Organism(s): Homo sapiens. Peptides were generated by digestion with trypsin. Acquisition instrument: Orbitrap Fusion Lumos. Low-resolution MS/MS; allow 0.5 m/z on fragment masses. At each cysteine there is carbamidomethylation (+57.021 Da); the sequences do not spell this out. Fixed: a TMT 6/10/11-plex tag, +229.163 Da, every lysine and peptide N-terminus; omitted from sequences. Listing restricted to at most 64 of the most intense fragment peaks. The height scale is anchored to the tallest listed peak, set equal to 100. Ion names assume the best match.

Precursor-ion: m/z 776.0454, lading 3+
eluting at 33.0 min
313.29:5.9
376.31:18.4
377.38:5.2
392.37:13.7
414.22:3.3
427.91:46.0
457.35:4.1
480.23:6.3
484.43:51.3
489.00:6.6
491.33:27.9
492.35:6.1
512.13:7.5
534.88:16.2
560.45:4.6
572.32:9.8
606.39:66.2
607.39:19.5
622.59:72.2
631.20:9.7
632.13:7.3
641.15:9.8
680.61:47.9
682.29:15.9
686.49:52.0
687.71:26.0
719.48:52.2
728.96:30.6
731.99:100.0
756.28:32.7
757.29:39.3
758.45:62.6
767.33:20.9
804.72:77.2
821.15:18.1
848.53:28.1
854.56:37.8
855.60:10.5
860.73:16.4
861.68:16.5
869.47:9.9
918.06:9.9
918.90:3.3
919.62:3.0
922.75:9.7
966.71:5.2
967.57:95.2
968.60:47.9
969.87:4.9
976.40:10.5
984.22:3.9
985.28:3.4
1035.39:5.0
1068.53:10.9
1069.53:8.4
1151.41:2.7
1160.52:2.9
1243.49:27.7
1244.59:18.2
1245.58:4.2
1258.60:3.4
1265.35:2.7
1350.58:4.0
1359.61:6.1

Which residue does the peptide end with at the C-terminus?
Lysine (K)

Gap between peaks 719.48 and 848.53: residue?
The gap equals 129.05 and corresponds to glutamate (E), which has a residue mass of 129.04.

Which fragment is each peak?
376.31 = y1 +K; 491.33 = y2 +D; 606.39 = y3 +D; 719.48 = y4 +L; 848.53 = y5 +E; 489.00 = y6 2+ +Q; 1258.60 = y8 +S(+79.97)D; 1359.61 = y9 +T; 680.61 = y9 2+; 821.15 = y12 2+ +PAI; 457.35 = b3 +GGI; 572.32 = b4 +D; 686.49 = b5 +N; 392.37 = b6 2+ +P; 854.56 = b7 +A; 427.91 = b7 2+; 967.57 = b8 +I; 484.43 = b8 2+; 1068.53 = b9 +T; 534.88 = b9 2+; 1350.58 = b11 +S(+79.97)D; 804.72 = b13 2+ +QE; 1160.52 = y8-H3PO4; 869.47 = b15-H3PO4 2+ or y13-NH3 2+; 976.40 = b16 2+ or y6; 377.38 = y1 13C; 492.35 = y2 13C; 607.39 = y3 13C; 855.60 = b7 13C; 968.60 = b8 13C; 1069.53 = b9 13C

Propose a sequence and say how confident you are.
GGIDNPAITS(+79.97)DQELDDK - 99%

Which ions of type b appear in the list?
b3, b4, b5, b6, b7, b8, b9, b11 and b13.

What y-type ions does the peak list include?
y1, y2, y3, y4, y5, y6, y8, y9 and y12.